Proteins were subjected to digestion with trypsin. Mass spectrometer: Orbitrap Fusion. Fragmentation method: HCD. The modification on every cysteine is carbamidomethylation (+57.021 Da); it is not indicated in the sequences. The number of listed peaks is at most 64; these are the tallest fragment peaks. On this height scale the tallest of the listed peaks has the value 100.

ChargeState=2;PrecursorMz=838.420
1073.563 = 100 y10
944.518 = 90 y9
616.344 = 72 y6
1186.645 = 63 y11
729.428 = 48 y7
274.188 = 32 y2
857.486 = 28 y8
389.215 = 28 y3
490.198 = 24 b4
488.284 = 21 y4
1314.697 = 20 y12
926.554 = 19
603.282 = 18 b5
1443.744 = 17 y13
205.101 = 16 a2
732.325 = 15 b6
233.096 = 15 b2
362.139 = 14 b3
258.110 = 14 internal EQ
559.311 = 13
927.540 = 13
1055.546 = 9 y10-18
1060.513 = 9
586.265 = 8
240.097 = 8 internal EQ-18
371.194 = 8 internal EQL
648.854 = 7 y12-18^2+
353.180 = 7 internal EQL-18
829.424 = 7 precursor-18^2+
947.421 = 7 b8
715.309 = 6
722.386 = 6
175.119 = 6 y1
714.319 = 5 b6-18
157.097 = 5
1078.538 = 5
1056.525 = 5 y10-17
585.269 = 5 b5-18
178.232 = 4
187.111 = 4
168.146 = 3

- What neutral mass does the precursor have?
  1674.825 Da; that is (m/z − 1.00728) times 2.

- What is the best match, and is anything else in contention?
  TMEQLESQLGAVDVR
Reliability: 0.99

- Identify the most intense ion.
  m/z 1073.563 corresponds to y10, i.e. the last 10 residues (ESQLGAVDVR), charge 1+.

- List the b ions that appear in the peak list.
  b2, b3, b4, b5, b6 and b8.

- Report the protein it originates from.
  General stress protein 69 (yhdN2, A0A0D8FV13), residues 294 to 308.